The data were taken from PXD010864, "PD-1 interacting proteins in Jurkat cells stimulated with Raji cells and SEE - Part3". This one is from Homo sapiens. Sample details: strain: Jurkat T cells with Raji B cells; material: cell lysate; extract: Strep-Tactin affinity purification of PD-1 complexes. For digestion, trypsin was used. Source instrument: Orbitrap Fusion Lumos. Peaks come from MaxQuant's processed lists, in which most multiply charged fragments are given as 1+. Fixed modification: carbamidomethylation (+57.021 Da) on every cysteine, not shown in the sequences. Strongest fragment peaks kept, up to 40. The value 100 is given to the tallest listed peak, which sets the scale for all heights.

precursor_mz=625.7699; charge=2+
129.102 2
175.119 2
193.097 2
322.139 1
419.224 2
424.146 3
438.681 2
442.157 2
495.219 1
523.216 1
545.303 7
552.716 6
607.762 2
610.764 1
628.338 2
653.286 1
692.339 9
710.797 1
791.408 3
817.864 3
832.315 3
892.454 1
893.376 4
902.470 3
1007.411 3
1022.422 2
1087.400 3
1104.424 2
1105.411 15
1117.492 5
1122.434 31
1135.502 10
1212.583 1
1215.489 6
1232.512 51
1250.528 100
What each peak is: 419.224 -> y4; 893.376 -> y8; 1022.422 -> y9 +E; 1135.502 -> y10 +L; 832.315 -> b7; 1104.424 -> b10 +SAN; 552.716 -> b10²⁺; 129.102 -> y1-H2O; 438.681 -> y8-NH3²⁺; 1117.492 -> y10-H2O; 1087.400 -> b10-NH3; 1250.528 -> parent
Proposed peptides:
#1 DLEAHIDSANK with a calcium ion in place of two protons (+37.947 Da) (unlocalised) | about even
Measured neutral mass: 1249.525 Da